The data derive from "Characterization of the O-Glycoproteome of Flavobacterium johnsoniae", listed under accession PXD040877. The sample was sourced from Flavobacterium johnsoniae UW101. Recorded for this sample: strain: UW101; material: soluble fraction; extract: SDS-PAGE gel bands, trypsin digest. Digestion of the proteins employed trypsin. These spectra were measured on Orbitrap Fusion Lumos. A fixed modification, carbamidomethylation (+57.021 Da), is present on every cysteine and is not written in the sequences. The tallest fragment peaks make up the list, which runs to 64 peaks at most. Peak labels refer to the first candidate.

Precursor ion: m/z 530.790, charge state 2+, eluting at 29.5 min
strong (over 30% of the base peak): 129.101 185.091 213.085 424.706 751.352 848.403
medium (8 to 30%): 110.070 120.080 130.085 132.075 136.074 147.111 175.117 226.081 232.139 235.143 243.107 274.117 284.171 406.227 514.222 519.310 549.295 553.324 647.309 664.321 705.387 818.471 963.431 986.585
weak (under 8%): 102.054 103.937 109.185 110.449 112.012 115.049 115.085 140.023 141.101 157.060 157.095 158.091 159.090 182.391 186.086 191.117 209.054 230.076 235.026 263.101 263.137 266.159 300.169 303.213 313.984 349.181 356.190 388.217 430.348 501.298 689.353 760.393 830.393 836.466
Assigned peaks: {"y1": 147.111, "y4": 406.227, "y5": 519.310, "y6": 705.387, "y7": 818.471, "b2": 243.107, "b3": 356.190, "y1-H2O": 129.101, "y1-NH3": 130.085, "y4-H2O": 388.217, "y5-H2O": 501.298, "b2-NH3": 226.081, "imm W": 159.090}
Shortlist:
1. NQLWIGTTK (near certain, 99%)
Modifications: none | Molecular formula: C48H77N13O14 | Calculated mass: 1059.5713 Da | Matched intensity: 24% | Observed mass: 1059.565 Da